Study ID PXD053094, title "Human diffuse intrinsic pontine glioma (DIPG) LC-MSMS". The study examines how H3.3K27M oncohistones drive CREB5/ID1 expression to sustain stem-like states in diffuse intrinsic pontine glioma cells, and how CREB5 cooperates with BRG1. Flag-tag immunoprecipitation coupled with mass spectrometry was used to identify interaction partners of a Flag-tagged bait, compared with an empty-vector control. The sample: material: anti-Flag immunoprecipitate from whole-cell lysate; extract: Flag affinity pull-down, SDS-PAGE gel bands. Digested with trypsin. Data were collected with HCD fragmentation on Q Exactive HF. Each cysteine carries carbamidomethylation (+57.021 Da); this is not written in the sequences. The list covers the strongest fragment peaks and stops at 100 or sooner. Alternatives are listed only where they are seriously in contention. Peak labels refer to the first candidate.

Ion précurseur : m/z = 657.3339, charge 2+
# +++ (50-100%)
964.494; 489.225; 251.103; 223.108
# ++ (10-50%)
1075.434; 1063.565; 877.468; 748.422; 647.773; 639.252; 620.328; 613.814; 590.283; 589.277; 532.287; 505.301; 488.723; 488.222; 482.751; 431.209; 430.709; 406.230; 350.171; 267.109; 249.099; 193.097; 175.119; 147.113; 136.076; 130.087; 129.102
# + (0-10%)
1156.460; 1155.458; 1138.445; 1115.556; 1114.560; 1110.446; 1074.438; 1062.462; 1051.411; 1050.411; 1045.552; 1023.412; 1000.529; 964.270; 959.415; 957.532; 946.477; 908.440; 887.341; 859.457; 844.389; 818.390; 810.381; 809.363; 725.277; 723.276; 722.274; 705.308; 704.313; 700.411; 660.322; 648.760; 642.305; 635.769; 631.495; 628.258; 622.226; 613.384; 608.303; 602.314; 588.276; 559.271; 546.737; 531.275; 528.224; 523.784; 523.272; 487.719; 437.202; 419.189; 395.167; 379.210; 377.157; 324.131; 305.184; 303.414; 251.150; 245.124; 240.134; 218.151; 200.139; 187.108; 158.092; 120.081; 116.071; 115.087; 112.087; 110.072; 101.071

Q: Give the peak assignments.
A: 147.113 is y1, 218.151 is y2, 305.184 is y3, 406.230 is y4, 505.301 is y5, 620.328 is y6, 748.422 is y7, 877.468 is y8, 964.494 is y9, 482.751 is y9 2+, 1063.565 is y10, 532.287 is y10 2+, 613.814 is y11 2+, 251.103 is b2, 350.171 is b3, 437.202 is b4, 809.363 is b7, 908.440 is b8, 129.102 is y1-H2O, 130.087 is y1-NH3, 200.139 is y2-H2O, 602.314 is y6-H2O, 859.457 is y8-H2O, 946.477 is y9-H2O, 1045.552 is y10-H2O, 419.189 is b4-H2O, 223.108 is a2, 187.108 is internal-VS, 136.076 is imm Y

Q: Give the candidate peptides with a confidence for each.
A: SYVSEKDVTSAK
ID confidence: high, 99%

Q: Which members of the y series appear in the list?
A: y1, y2, y3, y4, y5, y6, y7, y8, y9, y10 and y11.